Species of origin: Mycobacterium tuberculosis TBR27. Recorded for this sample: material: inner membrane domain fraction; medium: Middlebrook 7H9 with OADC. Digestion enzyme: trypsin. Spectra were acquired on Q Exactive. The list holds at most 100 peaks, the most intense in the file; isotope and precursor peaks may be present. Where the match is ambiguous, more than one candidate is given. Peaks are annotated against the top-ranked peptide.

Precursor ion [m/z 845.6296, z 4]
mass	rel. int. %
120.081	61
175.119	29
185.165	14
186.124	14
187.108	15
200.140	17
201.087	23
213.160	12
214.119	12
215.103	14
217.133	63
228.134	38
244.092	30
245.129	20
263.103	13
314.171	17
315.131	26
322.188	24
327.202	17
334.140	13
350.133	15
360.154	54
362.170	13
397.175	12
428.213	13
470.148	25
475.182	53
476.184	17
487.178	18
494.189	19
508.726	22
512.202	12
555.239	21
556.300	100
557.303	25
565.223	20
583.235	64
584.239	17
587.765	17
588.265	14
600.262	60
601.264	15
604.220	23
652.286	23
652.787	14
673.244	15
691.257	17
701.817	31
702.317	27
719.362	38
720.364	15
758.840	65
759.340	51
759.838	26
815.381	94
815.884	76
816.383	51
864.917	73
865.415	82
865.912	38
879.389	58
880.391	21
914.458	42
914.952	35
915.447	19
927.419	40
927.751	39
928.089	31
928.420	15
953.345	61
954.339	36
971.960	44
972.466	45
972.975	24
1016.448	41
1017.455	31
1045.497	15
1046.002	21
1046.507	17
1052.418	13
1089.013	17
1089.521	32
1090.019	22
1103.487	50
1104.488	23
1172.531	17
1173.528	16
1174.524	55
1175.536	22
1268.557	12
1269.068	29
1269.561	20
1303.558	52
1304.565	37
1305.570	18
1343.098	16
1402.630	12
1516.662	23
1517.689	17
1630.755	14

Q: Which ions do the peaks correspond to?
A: 175.119 [y1 +R] | 322.188 [y2 +F] | 556.300 [y4 +PH] | 719.362 [y5 +Y] | 879.389 [y6 +C[+57.0215]] | 1016.448 [y7 +H] | 508.726 [y7²⁺] | 1103.487 [y8 +S] | 1174.524 [y9 +A] | 587.765 [y9²⁺] | 1303.558 [y10 +E] | 652.286 [y10²⁺] | 1402.630 [y11 +V] | 701.817 [y11²⁺] | 1516.662 [y12 +N] | 758.840 [y12²⁺] | 815.381 [y13²⁺ +L] | 864.917 [y14²⁺ +V] | 914.458 [y15²⁺ +V] | 971.960 [y16²⁺ +D] | 1045.497 [y17²⁺ +F] | 1089.013 [y18²⁺ +S] | 1268.557 [y21²⁺ +DDE] | 927.419 [y23³⁺ +PF] | 244.092 [b3 +GDA] | 487.178 [b5 +EN] | 600.262 [b6 +L] | 470.148 [b5-NH3] | 583.235 [b6-NH3] | 185.165 [VL-CO internal] | 186.124 [NV-CO internal] | 187.108 [DV-CO internal] | 200.140 [NL-CO internal] | 201.087 [AE internal] | 213.160 [VL internal] | 214.119 [NV internal] | 215.103 [DV internal] | 217.133 [PF-CO internal] | 228.134 [NL internal] | 245.129 [PF internal] | 263.103 [FD internal] | 314.171 [DVV internal] | 315.131 [AEN internal] | 327.202 [VLN internal] | 350.133 [SFD internal] | 360.154 [PFD internal] | 362.170 [FDV internal] | 428.213 [AENL internal] | 475.182 [PFDD internal] | 604.220 [PFDDE internal] | 691.257 [PFDDES internal] | 120.081 [imm(F)] | 476.184 [PFDD internal+i] | 557.303 [y4+i] | 584.239 [b6-NH3+i] | 588.265 [y9²⁺+i] | 601.264 [b6+i] | 652.787 [y10²⁺+i] | 702.317 [y11²⁺+i] | 720.364 [y5+i] | 759.340 [y12²⁺+i] | 759.838 [y12²⁺+2i] | 815.884 [y13²⁺+i] | 816.383 [y13²⁺+2i] | 865.415 [y14²⁺+i] | 865.912 [y14²⁺+2i] | 880.391 [y6+i] | 914.952 [y15²⁺+i] | 915.447 [y15²⁺+2i] | 927.751 [y23³⁺+i] | 928.089 [y23³⁺+2i] | 928.420 [y23³⁺+3i] | 972.466 [y16²⁺+i] | 972.975 [y16²⁺+2i] | 1017.455 [y7+i] | 1046.002 [y17²⁺+i] | 1046.507 [y17²⁺+2i] | 1089.521 [y18²⁺+i] | 1090.019 [y18²⁺+2i] | 1104.488 [y8+i] | 1175.536 [y9+i] | 1269.068 [y21²⁺+i] | 1269.561 [y21²⁺+2i] | 1304.565 [y10+i] | 1305.570 [y10+2i] | 1517.689 [y12+i]

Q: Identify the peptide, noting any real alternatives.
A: GDAENLPFDDESFDVVLNVEASHC[+57.0215]YPHFR
Certainty: high, 99%
Could also be: nothing close

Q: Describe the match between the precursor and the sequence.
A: With a calculated m/z of 845.6295, the error comes to +0.2 ppm.

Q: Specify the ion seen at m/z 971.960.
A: The ion y16²⁺ gives the peak at m/z 971.960; it corresponds to the last 16 residues (DVVLNVEASHCYPHFR), charge 2+.